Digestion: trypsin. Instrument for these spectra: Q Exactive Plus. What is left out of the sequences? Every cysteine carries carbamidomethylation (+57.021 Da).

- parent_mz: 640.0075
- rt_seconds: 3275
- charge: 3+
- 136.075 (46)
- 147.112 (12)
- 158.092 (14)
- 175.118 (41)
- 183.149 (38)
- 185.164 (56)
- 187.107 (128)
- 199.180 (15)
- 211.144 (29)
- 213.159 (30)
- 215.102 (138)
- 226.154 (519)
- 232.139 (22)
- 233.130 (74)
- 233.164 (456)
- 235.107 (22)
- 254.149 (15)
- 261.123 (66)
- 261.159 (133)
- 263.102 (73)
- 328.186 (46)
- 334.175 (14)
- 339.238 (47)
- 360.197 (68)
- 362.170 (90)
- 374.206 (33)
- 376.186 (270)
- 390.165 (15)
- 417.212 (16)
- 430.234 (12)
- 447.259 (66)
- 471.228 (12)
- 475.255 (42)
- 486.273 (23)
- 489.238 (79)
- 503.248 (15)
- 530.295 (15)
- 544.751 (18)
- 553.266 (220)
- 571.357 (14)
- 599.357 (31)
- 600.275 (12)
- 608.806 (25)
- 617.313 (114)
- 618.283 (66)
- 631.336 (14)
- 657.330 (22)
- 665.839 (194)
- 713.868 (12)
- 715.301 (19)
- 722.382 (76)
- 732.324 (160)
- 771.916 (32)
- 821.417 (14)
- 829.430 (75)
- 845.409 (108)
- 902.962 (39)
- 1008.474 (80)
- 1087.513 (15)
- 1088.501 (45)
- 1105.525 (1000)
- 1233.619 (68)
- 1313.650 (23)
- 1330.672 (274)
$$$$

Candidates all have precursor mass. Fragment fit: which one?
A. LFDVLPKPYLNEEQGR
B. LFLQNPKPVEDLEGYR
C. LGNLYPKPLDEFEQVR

The peptide is LFDVLPKPYLNEEQGR (A).

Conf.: 99%
Assignments: 175.118 is y1+ +R; 232.139 is y2+ +G; 360.197 is y3+ +Q; 489.238 is y4+ +E; 618.283 is y5+ +E; 732.324 is y6+ +N; 845.409 is y7+ +L; 1008.474 is y8+ +Y; 1105.525 is y9+ +P; 553.266 is y9++; 1233.619 is y10+ +K; 617.313 is y10++; 1330.672 is y11+ +P; 665.839 is y11++; 722.382 is y12++ +L; 771.916 is y13++ +V; 829.430 is y14++ +D; 902.962 is y15++ +F; 261.159 is b2+ +LF; 376.186 is b3+ +D; 475.255 is b4+ +V; 158.092 is y1-NH3+; 471.228 is y4-H2O+; 600.275 is y5-H2O+; 715.301 is y6-NH3+; 1087.513 is y9-H2O+; 1088.501 is y9-NH3+; 544.751 is y9-NH3++; 608.806 is y10-NH3++; 1313.650 is y11-NH3+; 657.330 is y11-NH3++; 713.868 is y12-NH3++; 447.259 is b8-NH3++; 233.164 is a2+; 183.149 is internal LP-CO; 185.164 is internal VL-CO; 187.107 is internal DV-CO; 211.144 is internal LP; 213.159 is internal VL; 215.102 is internal DV; 226.154 is internal PK; 233.130 is internal PY-CO; 235.107 is internal FD-CO; 261.123 is internal PY; 263.102 is internal FD; 328.186 is internal DVL; 339.238 is internal LPK; 362.170 is internal FDV; 374.206 is internal PYL; 486.273 is internal PKPY; 599.357 is internal PKPYL; 136.075 is immonium Y